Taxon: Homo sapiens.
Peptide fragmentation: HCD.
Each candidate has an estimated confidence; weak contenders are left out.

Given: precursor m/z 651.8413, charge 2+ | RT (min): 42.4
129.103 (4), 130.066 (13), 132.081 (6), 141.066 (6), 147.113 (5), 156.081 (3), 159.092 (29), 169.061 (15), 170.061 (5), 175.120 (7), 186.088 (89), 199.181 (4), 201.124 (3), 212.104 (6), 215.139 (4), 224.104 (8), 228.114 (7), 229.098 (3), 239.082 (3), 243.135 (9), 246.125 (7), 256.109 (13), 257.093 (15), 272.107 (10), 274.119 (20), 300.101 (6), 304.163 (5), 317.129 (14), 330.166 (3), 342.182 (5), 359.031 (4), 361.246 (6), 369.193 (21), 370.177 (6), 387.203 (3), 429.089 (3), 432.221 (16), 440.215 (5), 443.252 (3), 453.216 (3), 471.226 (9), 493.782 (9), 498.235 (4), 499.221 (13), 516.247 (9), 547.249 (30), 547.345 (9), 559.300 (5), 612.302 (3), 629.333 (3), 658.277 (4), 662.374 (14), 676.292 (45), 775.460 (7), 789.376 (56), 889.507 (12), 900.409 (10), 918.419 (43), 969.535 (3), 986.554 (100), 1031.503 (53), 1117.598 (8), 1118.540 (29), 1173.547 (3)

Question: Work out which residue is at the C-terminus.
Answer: Residue: lysine (K).

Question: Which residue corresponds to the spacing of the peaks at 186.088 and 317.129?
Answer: The spacing comes out at 131.041. That corresponds to methionine (M), residue mass 131.040.

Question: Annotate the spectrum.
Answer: 147.11 y1 +K, 361.25 y3 +TL, 547.35 y5 +SV, 662.37 y6 +D, 775.46 y7 +L, 889.51 y8 +N, 986.55 y9 +P, 493.78 y9++, 1117.60 y10 +M, 559.30 y10++, 186.09 b2 +AN, 317.13 b3 +M, 129.10 y1-H2O, 969.54 y9-NH3, 169.06 b2-NH3, 300.10 b3-NH3, 440.22 internal PNLD

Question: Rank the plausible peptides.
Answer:
1. ANMPNLDSVTLK: near certain, 99%
Looks chimeric with: WSLELEDQER/2 at m/z 652.81, with 175.12 y1, 274.12 b2, 304.16 y2, 387.20 b3, 432.22 y3, 516.25 b4, 547.25 y4, 629.33 b5, 676.29 y5, 789.38 y6, 918.42 y7, 1031.50 y8, 1118.54 y9